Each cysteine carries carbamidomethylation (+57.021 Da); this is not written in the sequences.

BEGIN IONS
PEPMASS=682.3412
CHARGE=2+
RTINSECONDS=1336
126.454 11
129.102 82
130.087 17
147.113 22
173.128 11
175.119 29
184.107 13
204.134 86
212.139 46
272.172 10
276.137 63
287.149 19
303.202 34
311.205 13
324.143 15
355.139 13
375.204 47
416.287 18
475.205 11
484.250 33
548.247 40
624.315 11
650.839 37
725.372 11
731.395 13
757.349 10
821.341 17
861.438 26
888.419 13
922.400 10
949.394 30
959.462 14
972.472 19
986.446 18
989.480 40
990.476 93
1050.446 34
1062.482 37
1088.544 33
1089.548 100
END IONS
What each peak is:
147.113 y1
204.134 y2
303.202 y3
416.287 y4
731.395 y7
989.480 y9
1088.544 y10
276.137 b2
375.204 b3
129.102 y1-H2O
130.087 y1-NH3
212.139 b2-CH4SO
311.205 b3-CH4SO
Suggested sequence: M[+15.9949]KVEEAEDLVGK (prob. 99%)
Elemental formula: C57H98N14O22S; Theoretical neutral mass: 1362.6701 Da; Mass error: -1.6 ppm; Share of listed intensity explained: 43%; Cleavages seen: 7 of 11; Species: Sordaria macrospora; Observed mass: 1362.668 Da

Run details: Derived from Sordaria macrospora. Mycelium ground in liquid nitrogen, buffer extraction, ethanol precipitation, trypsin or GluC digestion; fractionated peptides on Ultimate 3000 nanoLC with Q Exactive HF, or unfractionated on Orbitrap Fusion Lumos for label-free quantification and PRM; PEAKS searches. Experimental condition: strain: R19027 (wild type); genotype: wild type; genome: PRJNA391581; material: mycelium; time: 7 days; medium: BMM liquid medium; method: trypsin digestion, pH 8. Protease used: trypsin.